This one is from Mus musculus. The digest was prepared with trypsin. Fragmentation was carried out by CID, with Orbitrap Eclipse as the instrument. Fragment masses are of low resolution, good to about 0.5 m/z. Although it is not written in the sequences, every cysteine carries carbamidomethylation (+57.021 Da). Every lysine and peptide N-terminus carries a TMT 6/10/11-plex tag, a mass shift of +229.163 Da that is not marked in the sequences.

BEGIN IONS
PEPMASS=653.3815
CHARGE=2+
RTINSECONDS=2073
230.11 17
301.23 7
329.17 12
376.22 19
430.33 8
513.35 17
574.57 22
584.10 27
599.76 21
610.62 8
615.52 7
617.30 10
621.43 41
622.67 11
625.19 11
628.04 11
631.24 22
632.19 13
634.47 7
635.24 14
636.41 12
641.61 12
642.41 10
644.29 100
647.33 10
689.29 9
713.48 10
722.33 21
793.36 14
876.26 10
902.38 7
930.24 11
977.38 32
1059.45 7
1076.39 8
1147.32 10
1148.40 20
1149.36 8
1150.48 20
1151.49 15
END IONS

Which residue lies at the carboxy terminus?
It is lysine (K).

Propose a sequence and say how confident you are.
VTYEAHK
Probability correct: 0.99

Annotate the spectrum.
301.23 (a1+); 329.17 (b1+); 376.22 (y1+); 430.33 (b2+); 513.35 (y2+); 644.29 (prec-H2O++); 713.48 (y4+); 722.33 (b4+); 793.36 (b5+); 902.38 (a6+); 977.38 (y6+)